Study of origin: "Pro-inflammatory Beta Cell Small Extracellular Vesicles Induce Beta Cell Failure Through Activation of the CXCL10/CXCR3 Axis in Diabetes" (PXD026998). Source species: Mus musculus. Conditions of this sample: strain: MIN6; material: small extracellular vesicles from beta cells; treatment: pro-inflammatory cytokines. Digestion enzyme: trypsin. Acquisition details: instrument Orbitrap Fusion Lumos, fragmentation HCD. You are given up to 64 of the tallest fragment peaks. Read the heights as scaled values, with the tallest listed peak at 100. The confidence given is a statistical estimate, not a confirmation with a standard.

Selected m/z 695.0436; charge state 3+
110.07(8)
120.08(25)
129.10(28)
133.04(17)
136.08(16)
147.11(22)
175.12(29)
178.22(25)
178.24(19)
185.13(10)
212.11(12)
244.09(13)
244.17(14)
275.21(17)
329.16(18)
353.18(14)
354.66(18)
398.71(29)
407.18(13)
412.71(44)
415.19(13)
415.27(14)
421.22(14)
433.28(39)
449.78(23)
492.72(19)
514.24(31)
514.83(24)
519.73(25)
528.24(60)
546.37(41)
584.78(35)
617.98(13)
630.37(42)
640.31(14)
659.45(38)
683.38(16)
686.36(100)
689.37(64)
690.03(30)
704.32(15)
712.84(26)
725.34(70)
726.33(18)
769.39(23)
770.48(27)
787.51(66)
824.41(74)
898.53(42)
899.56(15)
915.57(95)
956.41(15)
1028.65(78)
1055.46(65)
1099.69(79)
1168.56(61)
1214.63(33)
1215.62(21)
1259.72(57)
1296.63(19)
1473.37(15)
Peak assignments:
m/z 147.11: y1 +K
m/z 275.21: y2 +K
m/z 433.28: y4 +GT
m/z 546.37: y5 +L
m/z 659.45: y6 +I
m/z 787.51: y7 +Q
m/z 915.57: y8 +Q
m/z 1028.65: y9 +L
m/z 514.83: y9++
m/z 1099.69: y10 +A
m/z 1259.72: y11 +C[+57.0215]
m/z 630.37: y11++
m/z 329.16: b3 +GRD
m/z 514.24: b5 +QG
m/z 725.34: b7 +PN
m/z 824.41: b8 +V
m/z 412.71: b8++
m/z 492.72: b9++ +C[+57.0215]
m/z 1055.46: b10 +A
m/z 528.24: b10++
m/z 1168.56: b11 +L
m/z 584.78: b11++
m/z 1296.63: b12 +Q
m/z 712.84: b13++ +Q
m/z 769.39: b14++ +I
m/z 129.10: y1-H2O
m/z 415.27: y4-H2O
m/z 770.48: y7-NH3
m/z 898.53: y8-NH3
m/z 449.78: y8-NH3++
m/z 354.66: b7-NH3++
m/z 519.73: b10-NH3++
m/z 704.32: b13-NH3++
m/z 689.37: precursor-NH3+++
m/z 185.13: int AL
m/z 212.11: int PN
m/z 244.09: int DQ
m/z 133.04: imm C(cam)
Interpretation: GRDQGPNVC[+57.0215]ALQQILGTKK, 0.99
Mods: carbamidomethylation on C9 | Explained intensity: 74% | Backbone bonds with an ion: 13 of 18 | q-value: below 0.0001 | Neutral mass: 2082.109 Da | Residues whose order the peaks leave open: G1-D3, Q4-G5, P6-N7, G16-T17